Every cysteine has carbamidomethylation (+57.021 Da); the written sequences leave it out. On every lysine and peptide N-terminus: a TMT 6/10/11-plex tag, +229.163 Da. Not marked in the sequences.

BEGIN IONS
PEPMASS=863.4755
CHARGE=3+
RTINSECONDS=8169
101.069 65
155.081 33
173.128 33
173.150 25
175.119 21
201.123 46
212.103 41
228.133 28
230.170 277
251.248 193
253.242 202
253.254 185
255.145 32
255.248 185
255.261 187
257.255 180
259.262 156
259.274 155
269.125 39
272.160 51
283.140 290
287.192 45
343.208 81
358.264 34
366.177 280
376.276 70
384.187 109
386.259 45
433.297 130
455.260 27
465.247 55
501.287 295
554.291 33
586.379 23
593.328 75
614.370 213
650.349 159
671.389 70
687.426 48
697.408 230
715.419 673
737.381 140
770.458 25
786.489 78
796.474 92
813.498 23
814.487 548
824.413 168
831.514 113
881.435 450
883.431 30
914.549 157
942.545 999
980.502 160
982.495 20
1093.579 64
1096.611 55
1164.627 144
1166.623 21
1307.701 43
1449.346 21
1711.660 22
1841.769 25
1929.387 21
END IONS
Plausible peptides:
1. GVDLTVQPGQTVALVGSSGCGK	99%
PTMs: only the fixed ones
Elemental formula: C105[13C]8H192N28[15N]2O36S
Cleavages seen: 18 of 21
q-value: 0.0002
Residues the ladder does not order: P8-G9, Q10-V12
What each peak is:
101.069	imm Q
155.081	internal PG
173.128	internal TV-CO
201.123	internal TV
228.133	internal VQ
230.170	whole tag
272.160	internal TVA
283.140	internal QPG
287.192	b1+
358.264	a2+
376.276	y1+
384.187	internal PGQT
386.259	b2+
433.297	y2+
501.287	b3+
554.291	internal PGQTVA
586.379	a4+
593.328	y3+
614.370	b4+
650.349	y4+
687.426	a5+
697.408	b5-H2O+
715.419	b5+
737.381	y5+
786.489	a6+
796.474	b6-H2O+
814.487	b6+
824.413	y6+
881.435	y7+
914.549	a7+
942.545	b7+
980.502	y8+
1093.579	y9+
1096.611	b9+
1164.627	y10+

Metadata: The sample derives from Mytilus galloprovincialis. Recorded for this sample: material: oocytes; multiplexed conditions: seawater control, DMSO 1.5 M, ethylene glycol 1.5 M, each cryoprotectant with flash freezing or monitored slow freezing; fraction: 6. Cleaved with trypsin. The instrument used was LTQ Orbitrap Elite.